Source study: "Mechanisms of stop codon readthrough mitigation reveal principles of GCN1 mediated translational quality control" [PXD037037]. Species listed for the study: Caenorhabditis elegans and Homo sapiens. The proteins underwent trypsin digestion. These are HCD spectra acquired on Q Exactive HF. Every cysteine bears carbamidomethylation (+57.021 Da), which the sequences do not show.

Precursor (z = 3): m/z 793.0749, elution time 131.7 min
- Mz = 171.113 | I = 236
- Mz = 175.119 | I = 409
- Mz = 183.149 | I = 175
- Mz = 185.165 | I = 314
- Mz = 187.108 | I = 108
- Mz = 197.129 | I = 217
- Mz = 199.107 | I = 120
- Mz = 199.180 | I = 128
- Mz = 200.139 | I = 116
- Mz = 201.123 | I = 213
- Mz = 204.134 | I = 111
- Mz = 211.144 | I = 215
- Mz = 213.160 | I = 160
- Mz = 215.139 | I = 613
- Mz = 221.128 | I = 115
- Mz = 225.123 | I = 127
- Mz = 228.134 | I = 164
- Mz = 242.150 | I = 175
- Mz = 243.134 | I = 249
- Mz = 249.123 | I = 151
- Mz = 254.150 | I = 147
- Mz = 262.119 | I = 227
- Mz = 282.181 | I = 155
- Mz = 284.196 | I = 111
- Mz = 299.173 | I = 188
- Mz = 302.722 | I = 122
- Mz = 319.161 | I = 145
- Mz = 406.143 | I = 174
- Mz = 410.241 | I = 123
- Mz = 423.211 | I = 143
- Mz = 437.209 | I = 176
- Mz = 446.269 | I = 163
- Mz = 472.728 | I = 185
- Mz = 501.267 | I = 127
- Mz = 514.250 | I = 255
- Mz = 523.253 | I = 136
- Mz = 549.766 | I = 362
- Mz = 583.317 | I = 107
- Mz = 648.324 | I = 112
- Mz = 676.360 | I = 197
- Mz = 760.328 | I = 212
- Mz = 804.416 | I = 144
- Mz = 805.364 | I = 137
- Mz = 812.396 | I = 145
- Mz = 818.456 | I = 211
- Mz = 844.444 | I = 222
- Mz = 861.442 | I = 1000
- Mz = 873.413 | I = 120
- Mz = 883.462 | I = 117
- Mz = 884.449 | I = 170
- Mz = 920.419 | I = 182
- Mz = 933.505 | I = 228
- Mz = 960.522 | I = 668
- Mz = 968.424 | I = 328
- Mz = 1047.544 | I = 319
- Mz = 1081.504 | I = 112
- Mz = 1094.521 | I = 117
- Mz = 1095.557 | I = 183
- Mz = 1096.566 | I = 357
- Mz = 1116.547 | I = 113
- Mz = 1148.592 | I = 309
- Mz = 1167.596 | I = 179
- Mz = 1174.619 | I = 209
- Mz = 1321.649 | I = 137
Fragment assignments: y1 +R = 175.12, y4 +TAV = 446.27, y6 +TE = 676.36, y7 +Q = 804.42, y8 +G = 861.44, y9 +V = 960.52, y10 +S = 1047.54, y11 +T = 1148.59, b2 +LQ = 242.15, b6 = 760.33, b7 +I = 873.41, b10 +ATA = 1116.55, b2-NH3 = 225.12
Candidates, best first:
1. LQEM[+15.9949]NQIATALTSVGQTETAVR [very high]
Precursor mass error: +3.1 ppm
Intensity explained: 30%
Bond coverage: 12 of 21
Measured neutral mass: 2376.203 Da
Order not shown by the fragments: L1-Q2, E3-Q6, A8-A10, T17-E18, T19-V21